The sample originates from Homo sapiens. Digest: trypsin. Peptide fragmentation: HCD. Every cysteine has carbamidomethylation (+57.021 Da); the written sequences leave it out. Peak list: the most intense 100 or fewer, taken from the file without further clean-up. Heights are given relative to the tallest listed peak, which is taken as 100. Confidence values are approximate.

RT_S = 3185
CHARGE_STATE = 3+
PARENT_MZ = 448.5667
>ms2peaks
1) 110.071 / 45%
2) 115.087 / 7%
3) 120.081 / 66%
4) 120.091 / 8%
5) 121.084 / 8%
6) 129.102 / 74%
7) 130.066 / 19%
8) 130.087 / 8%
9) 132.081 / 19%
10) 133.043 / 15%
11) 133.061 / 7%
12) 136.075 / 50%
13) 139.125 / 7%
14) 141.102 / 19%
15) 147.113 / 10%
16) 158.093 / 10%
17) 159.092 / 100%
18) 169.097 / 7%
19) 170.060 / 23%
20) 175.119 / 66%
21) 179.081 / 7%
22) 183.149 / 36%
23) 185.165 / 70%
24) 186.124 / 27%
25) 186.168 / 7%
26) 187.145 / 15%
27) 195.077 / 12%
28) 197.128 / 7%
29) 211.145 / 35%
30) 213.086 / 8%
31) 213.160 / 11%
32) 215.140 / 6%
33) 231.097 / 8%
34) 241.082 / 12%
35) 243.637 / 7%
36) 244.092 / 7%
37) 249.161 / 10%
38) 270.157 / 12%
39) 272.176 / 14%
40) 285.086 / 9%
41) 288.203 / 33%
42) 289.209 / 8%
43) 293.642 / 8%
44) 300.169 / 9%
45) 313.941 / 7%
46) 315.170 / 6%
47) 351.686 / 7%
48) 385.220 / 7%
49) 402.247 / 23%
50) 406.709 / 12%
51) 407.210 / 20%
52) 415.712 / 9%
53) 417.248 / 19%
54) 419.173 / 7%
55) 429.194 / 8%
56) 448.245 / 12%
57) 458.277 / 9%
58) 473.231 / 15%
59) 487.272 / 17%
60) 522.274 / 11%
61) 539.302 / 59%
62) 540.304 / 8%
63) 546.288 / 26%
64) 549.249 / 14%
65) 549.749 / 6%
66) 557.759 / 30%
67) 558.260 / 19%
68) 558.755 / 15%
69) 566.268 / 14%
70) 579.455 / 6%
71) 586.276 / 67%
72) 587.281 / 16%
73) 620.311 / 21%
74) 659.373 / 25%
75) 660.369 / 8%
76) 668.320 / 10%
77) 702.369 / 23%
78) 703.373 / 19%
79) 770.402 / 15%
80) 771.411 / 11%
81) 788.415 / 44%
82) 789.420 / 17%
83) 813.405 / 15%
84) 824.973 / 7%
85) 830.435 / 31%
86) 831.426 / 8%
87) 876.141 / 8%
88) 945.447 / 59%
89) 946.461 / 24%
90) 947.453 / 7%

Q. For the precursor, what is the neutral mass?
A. Computed: 1342.678 Da. Method: (m/z − 1.00728) × 3.

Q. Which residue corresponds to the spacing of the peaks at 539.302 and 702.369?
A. For a gap of 163.067, the match is tyrosine (Y), with residue mass 163.063.

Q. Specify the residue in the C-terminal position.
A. Arginine (R)

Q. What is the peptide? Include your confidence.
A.
  VLWDQYHNLR, very strong, 99%

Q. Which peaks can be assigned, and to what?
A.
175.12,y1
288.20,y2
402.25,y3
539.30,y4
270.16,y4++
702.37,y5
351.69,y5++
830.44,y6
415.71,y6++
945.45,y7
473.23,y7++
566.27,y8++
213.16,b2
158.09,y1-NH3
385.22,y3-NH3
522.27,y4-NH3
813.41,y6-NH3
407.21,y6-NH3++
557.76,y8-NH3++
185.17,a2
244.09,int(DQ)
272.18,int(LW-CO)
300.17,int(LW)
110.07,imm H
136.08,imm Y
159.09,imm W
186.17,a2 isotope
289.21,y2 isotope
540.30,y4 isotope
558.26,y8-NH3++ isotope
703.37,y5 isotope